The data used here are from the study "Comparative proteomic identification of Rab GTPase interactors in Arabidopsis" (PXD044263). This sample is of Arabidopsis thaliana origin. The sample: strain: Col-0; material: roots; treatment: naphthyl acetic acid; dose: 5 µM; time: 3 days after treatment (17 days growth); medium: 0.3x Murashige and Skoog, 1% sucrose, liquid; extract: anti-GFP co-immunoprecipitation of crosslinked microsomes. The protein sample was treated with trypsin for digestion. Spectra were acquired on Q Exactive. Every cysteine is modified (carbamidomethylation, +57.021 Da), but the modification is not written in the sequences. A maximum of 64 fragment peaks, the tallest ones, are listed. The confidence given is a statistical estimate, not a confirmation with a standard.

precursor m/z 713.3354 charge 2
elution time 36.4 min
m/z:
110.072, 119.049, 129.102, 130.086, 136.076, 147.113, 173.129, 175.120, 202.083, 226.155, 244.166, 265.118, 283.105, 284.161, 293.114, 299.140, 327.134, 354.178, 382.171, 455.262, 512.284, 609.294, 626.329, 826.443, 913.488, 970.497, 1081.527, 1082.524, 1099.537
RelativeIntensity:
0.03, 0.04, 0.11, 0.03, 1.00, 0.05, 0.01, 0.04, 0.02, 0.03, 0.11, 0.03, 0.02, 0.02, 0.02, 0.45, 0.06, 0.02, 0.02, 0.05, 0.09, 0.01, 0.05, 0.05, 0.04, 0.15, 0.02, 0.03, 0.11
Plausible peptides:
- YYEGSLSNGPNPK 99%
Mods: none
Monoisotopic mass: 1424.6572 Da
Error: -0.7 ppm
Bonds covered: 8 of 12
Observed mass: 1424.656 Da
Residues whose order the peaks leave open: G4-S5, L6-S7, P10-N11
Peak identities:
129.102: y(1)-H2O
130.086: y(1)-NH3
136.076: Imm-Y
147.113: y(1)
202.083: internal SN
226.155: y(2)-H2O
244.166: y(2)
265.118: internal YE-CO
293.114: internal YE
299.140: a(2)
327.134: b(2)
455.262: y(4)
512.284: y(5)
609.294: y(6)-NH3
626.329: y(6)
826.443: y(8)
970.497: y(10)
1081.527: y(11)-H2O
1082.524: y(11)-NH3
1099.537: y(11)